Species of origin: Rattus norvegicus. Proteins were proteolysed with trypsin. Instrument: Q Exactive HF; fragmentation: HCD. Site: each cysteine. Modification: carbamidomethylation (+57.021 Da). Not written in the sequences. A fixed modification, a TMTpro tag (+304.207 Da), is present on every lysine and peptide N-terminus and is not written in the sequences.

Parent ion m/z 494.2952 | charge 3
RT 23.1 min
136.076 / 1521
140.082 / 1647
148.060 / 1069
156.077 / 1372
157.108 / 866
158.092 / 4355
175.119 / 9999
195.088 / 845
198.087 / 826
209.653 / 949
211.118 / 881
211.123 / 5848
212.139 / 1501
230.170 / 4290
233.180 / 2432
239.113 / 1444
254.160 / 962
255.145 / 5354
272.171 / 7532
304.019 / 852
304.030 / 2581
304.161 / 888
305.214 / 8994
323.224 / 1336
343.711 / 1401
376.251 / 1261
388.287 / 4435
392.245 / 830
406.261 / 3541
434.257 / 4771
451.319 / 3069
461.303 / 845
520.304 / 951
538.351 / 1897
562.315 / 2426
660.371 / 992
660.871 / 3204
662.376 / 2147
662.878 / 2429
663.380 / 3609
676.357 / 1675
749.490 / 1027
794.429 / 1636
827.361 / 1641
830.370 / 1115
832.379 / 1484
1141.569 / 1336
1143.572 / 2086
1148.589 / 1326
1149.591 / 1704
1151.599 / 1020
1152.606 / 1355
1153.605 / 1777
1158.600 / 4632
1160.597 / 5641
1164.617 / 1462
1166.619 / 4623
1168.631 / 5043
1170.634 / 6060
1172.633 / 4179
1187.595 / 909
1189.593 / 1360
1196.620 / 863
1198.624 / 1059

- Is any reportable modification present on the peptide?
  No modification to report.

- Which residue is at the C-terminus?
  R (arginine).

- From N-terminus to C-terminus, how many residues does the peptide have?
  A total of 7 residues.

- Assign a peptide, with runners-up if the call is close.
    EQNTKPR	0.98

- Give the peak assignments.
  175.119 (y1); 272.171 (y2); 434.257 (b1); 562.315 (b2); 676.357 (b3); 157.108 (y1-H2O); 158.092 (y1-NH3); 254.160 (y2-H2O); 255.145 (y2-NH3); 406.261 (a1); 305.214 (intact tag)